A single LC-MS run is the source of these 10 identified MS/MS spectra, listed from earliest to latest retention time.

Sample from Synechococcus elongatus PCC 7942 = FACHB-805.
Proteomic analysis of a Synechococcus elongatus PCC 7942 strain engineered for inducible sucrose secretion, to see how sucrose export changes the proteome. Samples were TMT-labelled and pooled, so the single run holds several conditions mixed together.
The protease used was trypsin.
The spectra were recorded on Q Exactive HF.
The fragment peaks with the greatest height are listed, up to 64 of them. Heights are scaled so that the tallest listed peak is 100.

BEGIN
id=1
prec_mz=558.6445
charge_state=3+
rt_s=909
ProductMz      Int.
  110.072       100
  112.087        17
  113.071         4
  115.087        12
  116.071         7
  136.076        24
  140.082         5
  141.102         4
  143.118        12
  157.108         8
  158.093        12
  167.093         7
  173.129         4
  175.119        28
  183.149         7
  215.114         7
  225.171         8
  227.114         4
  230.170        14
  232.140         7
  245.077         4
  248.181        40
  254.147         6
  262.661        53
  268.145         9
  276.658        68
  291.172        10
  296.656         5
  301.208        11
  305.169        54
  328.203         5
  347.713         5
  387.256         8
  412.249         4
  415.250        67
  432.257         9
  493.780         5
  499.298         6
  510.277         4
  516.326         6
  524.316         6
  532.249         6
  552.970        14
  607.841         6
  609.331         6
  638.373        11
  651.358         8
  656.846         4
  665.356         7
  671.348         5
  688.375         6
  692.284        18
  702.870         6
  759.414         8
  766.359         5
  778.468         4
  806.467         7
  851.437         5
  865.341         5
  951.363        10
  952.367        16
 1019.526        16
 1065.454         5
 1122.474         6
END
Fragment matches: 175.12 y1 +R, 232.14 y2 +G, 432.26 y4 +SI, 688.38 y6 +QQ, 851.44 y7 +Y, 1019.53 y9 +PA, 702.87 y12²⁺ +TQR, 759.41 y13²⁺ +L, 499.30 b4, 328.20 b5²⁺ +R, 412.25 b7²⁺ +PA, 493.78 b8²⁺ +Y, 665.36 b11²⁺ +QQS, 157.11 y1-H2O, 158.09 y1-NH3, 215.11 y2-NH3, 671.35 y6-NH3, 638.37 b5-NH3, 806.47 b7-NH3, 656.85 b11-NH3²⁺, 552.97 precursor-NH3³⁺, 112.09 immonium R-NH3, 136.08 immonium Y
ID: RLTQRPAYQQSIGR (prob. 99%)

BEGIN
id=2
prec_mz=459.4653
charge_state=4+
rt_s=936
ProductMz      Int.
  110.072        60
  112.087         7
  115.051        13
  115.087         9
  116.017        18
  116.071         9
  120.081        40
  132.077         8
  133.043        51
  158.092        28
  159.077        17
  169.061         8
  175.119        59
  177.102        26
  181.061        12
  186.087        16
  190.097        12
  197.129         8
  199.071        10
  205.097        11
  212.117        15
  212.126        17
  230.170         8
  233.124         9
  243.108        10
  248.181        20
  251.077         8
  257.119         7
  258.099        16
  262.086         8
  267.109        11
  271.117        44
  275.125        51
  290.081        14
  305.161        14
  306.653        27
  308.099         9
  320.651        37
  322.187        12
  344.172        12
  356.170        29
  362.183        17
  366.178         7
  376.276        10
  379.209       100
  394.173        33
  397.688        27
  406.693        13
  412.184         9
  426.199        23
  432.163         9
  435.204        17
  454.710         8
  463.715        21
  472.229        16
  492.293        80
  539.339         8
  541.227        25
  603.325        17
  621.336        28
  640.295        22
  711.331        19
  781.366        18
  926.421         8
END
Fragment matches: 175.12 y1 +R, 322.19 y2 +F, 379.21 y3 +G, 492.29 y4 +L, 621.34 y5 +E, 781.37 y6 +C[+57.0215], 275.13 b2 +HH, 412.18 b3 +H, 541.23 b4 +E, 271.12 b4²⁺, 640.30 b5 +V, 320.65 b5²⁺, 711.33 b6 +A, 356.17 b6²⁺, 406.69 b7²⁺ +T, 435.20 b8²⁺ +G, 926.42 b9 +G, 463.72 b9²⁺, 158.09 y1-NH3, 305.16 y2-NH3, 362.18 y3-NH3, 603.33 y5-H2O, 394.17 b3-H2O, 397.69 b7-H2O²⁺, 426.20 b8-H2O²⁺, 454.71 b9-H2O²⁺, 115.05 internal GG, 159.08 internal TG, 177.10 internal GF-CO, 186.09 internal GQ, 205.10 internal GF, 243.11 internal GGQ, 262.09 internal C[+57.0215]E-CO, 267.11 internal HE, 290.08 internal C[+57.0215]E, 366.18 internal HEV, 110.07 immonium H, 112.09 immonium R-NH3, 120.08 immonium F, 133.04 immonium C(cam)
ID: HHHEVATGGQC[+57.0215]ELGFR (prob. 99%)

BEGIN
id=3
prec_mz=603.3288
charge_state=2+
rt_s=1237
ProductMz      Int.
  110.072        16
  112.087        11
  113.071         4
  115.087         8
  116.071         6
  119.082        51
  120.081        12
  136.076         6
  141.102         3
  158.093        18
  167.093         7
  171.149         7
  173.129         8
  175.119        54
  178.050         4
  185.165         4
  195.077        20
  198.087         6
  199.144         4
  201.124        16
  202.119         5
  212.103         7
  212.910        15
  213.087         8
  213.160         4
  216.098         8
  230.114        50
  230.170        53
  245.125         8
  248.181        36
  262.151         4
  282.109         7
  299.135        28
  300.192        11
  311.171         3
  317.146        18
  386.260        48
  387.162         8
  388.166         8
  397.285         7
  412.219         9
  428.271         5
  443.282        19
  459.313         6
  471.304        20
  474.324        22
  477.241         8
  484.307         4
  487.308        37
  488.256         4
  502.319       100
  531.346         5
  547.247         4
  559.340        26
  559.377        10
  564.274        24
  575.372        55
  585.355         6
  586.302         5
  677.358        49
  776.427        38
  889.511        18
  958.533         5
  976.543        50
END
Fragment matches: 175.12 y1 +R, 262.15 y2 +S, 477.24 y4 +SQ, 564.27 y5 +S, 677.36 y6 +I, 776.43 y7 +V, 889.51 y8 +L, 976.54 y9 +S, 230.11 b2 +TQ, 317.15 b3 +S, 158.09 y1-NH3, 245.13 y2-NH3, 547.25 y5-NH3, 958.53 y9-H2O, 212.10 b2-H2O, 213.09 b2-NH3, 299.14 b3-H2O, 412.22 b4-H2O, 202.12 a2, 300.19 internal SLV, 112.09 immonium R-NH3
ID: TQSLVISSQSR (prob. 99%)

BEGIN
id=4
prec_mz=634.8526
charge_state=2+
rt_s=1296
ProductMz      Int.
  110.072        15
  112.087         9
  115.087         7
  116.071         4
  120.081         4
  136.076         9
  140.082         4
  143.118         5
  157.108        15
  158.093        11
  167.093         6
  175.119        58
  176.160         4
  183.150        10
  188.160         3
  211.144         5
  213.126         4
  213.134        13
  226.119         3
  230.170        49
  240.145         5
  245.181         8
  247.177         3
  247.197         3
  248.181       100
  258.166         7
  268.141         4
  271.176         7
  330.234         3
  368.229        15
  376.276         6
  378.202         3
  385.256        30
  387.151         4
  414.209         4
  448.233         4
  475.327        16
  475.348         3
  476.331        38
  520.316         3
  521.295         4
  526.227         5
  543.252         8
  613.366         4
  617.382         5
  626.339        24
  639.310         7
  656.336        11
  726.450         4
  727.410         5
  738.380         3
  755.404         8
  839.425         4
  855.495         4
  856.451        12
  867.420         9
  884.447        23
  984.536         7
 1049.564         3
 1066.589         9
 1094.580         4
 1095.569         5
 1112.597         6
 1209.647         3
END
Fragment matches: 175.12 y1 +R, 385.26 y3 +PL, 613.37 y5 +VE, 726.45 y6 +L, 855.50 y7 +E, 984.54 y8 +E, 1112.60 y9 +Q, 414.21 b3 +RQE, 543.25 b4 +E, 656.34 b5 +L, 755.40 b6 +V, 378.20 b6²⁺, 884.45 b7 +E, 1094.58 b9 +PL, 157.11 y1-H2O, 158.09 y1-NH3, 271.18 y2-NH3, 368.23 y3-NH3, 1095.57 y9-NH3, 268.14 b2-NH3, 526.23 b4-NH3, 639.31 b5-NH3, 738.38 b6-NH3, 867.42 b7-NH3, 727.41 a6, 856.45 a7, 1066.59 a9, 626.34 precursor-NH3²⁺, 387.15 internal QEE, 112.09 immonium R-NH3
ID: RQEELVEPLR (prob. 99%)

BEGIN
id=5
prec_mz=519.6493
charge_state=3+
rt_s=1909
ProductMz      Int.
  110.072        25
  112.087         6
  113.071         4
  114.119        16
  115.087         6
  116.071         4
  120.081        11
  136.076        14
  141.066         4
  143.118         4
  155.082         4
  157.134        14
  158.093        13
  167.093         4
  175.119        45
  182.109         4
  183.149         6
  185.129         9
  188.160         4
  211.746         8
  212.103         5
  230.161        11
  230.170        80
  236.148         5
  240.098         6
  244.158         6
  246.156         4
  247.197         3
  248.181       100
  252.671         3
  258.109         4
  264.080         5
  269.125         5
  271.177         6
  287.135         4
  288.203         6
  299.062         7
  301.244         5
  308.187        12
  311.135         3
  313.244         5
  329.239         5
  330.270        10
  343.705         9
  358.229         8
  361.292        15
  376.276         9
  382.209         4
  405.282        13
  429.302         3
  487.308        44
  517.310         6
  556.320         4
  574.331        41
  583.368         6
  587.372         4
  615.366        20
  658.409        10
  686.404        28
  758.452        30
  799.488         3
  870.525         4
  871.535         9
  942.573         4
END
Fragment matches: 175.12 y1 +R, 288.20 y2 +L, 517.31 y4 +TQ, 574.33 y5 +G, 758.45 y7 +AL, 871.54 y8 +L, 942.57 y9 +A, 487.31 b2 +K[+229.1629]E, 244.16 b2²⁺, 615.37 b3 +Q, 308.19 b3²⁺, 686.40 b4 +A, 343.71 b4²⁺, 799.49 b5 +L, 870.53 b6 +A, 158.09 y1-NH3, 271.18 y2-NH3, 556.32 y5-H2O, 330.27 a1, 587.37 a3, 658.41 a4, 269.13 internal GTQ-H2O, 287.14 internal GTQ, 112.09 immonium R-NH3, 230.17 intact tag
ID: K[+229.1629]EQALALGTQLR (prob. 95%)

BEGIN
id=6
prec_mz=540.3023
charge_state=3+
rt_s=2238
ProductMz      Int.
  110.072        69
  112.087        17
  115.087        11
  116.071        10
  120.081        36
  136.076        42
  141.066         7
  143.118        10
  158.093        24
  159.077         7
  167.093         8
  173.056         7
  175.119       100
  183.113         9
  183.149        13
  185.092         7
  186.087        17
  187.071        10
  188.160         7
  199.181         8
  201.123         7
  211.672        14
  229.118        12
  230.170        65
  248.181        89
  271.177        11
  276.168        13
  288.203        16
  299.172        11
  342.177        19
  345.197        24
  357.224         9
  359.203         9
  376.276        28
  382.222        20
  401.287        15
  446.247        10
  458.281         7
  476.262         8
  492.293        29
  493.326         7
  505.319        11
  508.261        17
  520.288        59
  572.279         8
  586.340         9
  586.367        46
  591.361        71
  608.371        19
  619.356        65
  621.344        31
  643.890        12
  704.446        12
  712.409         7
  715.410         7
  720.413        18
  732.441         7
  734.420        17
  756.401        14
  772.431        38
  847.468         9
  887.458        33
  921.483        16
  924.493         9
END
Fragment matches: 175.12 y1 +R, 288.20 y2 +I, 401.29 y3 +I, 586.37 y5 +GQ, 715.41 y6 +E, 772.43 y7 +G, 887.46 y8 +D, 357.22 b3 +RVT, 520.29 b4 +Y, 619.36 b5 +V, 732.44 b6 +I, 847.47 b7 +D, 158.09 y1-NH3, 271.18 y2-NH3, 120.08 b2-NH3²⁺, 508.26 b9-H2O²⁺, 492.29 a4, 591.36 a5, 704.45 a6, 299.17 internal GQI, 112.09 immonium R-NH3, 136.08 immonium Y
ID: RVTYVIDGEGQIIR (prob. 99%)

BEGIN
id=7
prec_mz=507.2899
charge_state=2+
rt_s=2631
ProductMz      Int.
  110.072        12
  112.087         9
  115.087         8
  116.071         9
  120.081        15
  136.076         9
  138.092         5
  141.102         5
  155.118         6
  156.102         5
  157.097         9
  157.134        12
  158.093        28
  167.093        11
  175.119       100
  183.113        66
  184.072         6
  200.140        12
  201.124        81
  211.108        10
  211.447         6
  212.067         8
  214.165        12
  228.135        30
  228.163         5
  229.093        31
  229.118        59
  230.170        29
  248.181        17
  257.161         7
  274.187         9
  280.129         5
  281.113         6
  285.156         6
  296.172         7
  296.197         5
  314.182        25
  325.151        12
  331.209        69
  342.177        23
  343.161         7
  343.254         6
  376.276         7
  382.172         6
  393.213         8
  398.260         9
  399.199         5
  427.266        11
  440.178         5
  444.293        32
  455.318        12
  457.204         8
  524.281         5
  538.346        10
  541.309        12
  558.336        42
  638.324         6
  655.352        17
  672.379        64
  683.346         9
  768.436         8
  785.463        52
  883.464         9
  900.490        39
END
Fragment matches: 175.12 y1 +R, 274.19 y2 +V, 331.21 y3 +G, 444.29 y4 +I, 558.34 y5 +N, 672.38 y6 +N, 785.46 y7 +L, 900.49 y8 +D, 229.12 b2 +LD, 158.09 y1-NH3, 257.16 y2-NH3, 314.18 y3-NH3, 427.27 y4-NH3, 541.31 y5-NH3, 655.35 y6-NH3, 768.44 y7-NH3, 883.46 y8-NH3, 211.11 b2-H2O, 201.12 a2, 157.10 internal GV, 200.14 internal LN-CO, 228.14 internal LN, 229.09 internal NN, 285.16 internal NIG, 342.18 internal LNN, 343.16 internal DLN, 399.20 internal NNIG, 457.20 internal DLNN, 112.09 immonium R-NH3
ID: LDLNNIGVR (prob. 99%)

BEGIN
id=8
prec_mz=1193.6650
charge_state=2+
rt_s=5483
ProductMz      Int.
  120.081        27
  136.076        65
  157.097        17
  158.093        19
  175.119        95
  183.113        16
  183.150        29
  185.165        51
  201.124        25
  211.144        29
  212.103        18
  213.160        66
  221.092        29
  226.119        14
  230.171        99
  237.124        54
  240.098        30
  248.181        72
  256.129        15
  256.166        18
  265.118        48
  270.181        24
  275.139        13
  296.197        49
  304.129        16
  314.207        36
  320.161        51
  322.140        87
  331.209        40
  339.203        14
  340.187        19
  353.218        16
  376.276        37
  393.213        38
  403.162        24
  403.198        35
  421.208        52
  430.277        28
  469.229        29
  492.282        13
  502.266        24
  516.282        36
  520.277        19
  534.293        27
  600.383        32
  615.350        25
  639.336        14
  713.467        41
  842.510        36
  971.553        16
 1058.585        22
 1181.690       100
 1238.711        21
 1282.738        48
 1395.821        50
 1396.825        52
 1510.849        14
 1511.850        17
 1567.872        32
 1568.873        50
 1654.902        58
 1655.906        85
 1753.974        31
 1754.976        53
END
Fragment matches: 175.12 y1 +R, 331.21 y3 +GV, 430.28 y4 +V, 600.38 y6 +GI, 713.47 y7 +I, 842.51 y8 +E, 971.55 y9 +E, 1181.69 y11 +PI, 1282.74 y12 +T, 1395.82 y13 +I, 1510.85 y14 +D, 1567.87 y15 +G, 1654.90 y16 +S, 1753.97 y17 +V, 213.16 b2 +LV, 314.21 b3 +T, 534.29 b5 +YG, 158.09 y1-NH3, 296.20 b3-H2O, 516.28 b5-H2O, 615.35 b6-H2O, 185.17 a2, 157.10 internal GV, 183.11 internal VT-H2O, 183.15 internal PI-CO, 201.12 internal VT, 211.14 internal PI, 221.09 internal YG, 237.12 internal TY-CO, 256.17 internal GVV, 265.12 internal TY, 270.18 internal GIV, 304.13 internal TYG-H2O, 320.16 internal YGV, 322.14 internal TYG, 340.19 internal PIE, 421.21 internal VTYG, 469.23 internal PIEE, 639.34 internal PIEEIG, 136.08 immonium Y, 1396.83 y13 M+1, 1511.85 y14 M+1, 1568.87 y15 M+1, 1655.91 y16 M+1, 1754.98 y17 M+1
ID: LVTYGVVSGDITPIEEIGIVGVR (prob. 99%)

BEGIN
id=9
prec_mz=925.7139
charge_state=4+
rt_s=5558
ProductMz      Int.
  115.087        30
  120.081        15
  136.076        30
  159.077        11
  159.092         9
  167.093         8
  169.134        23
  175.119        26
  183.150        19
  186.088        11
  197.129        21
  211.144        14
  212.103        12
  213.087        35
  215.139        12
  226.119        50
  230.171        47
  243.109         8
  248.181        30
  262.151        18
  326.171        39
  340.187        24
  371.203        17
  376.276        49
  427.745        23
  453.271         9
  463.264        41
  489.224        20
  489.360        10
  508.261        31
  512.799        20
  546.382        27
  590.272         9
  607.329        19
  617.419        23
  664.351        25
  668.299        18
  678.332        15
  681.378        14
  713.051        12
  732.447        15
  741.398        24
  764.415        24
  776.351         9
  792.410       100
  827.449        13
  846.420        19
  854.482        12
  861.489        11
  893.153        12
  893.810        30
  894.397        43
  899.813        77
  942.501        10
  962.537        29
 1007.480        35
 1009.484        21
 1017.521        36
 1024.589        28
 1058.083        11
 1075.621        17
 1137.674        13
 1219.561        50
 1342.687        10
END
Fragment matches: 175.12 y1 +R, 262.15 y2 +S, 668.30 y6, 894.40 y8 +PE, 1007.48 y9 +L, 1219.56 y11 +PD, 1009.48 y19²⁺, 508.26 b2 +[+229.1629]-YD, 607.33 b3 +V, 664.35 b4 +G, 792.41 b5 +Q, 1017.52 b7 +PQ, 1342.69 b10 +PVE, 764.42 a5, 326.17 internal PVE, 340.19 internal EPI, 453.27 internal PIEL, 136.08 immonium Y, 230.17 intact tag
ID: [+229.1629]-YDVGQPQPVEPIELTGVDAELPDLPEGYGESR with an M+1 precursor (prob. 90%)

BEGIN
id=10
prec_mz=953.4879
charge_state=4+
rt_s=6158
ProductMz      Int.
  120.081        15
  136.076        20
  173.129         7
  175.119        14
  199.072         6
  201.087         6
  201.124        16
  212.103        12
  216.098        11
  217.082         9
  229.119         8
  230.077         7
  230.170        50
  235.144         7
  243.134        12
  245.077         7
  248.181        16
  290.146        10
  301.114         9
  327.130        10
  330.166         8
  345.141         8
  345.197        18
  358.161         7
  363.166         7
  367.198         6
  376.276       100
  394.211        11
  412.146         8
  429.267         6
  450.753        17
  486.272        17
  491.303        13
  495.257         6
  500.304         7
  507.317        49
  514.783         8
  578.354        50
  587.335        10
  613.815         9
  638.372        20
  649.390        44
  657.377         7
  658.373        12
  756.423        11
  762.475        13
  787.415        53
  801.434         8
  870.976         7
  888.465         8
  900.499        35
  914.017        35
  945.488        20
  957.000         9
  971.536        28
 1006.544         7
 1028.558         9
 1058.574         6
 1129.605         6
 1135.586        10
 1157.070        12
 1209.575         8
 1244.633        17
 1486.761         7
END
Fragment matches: 376.28 y1 +K[+229.1629], 507.32 y2 +M, 578.35 y3 +A, 649.39 y4 +A, 762.48 y5 +L, 1006.54 y7 +DE, 1135.59 y8 +E, 429.27 b2 +[+229.1629]-AQ, 500.30 b3 +A, 587.34 b4 +S, 658.37 b5 +A, 787.42 b6 +E, 900.50 b7 +L, 971.54 b8 +A, 1028.56 b9 +G, 1129.61 b10 +T, 1244.63 b11 +D, 1486.76 b13 +LE, 173.13 internal SL-CO, 199.07 internal TD-H2O, 201.09 internal AE, 201.12 internal SL, 216.10 internal SQ, 217.08 internal TD, 229.12 internal DL, 230.08 internal GGD, 243.13 internal EL, 245.08 internal ED, 301.11 internal AGGD, 327.13 internal ESQ-H2O, 330.17 internal TDL, 345.14 internal ESQ, 358.16 internal DLE, 363.17 internal SQF, 120.08 immonium F, 230.17 intact tag
ID: [+229.1629]-AQASAELAGTDLESQFVSLEAGGDVEDELAAMK[+229.1629] (prob. 90%)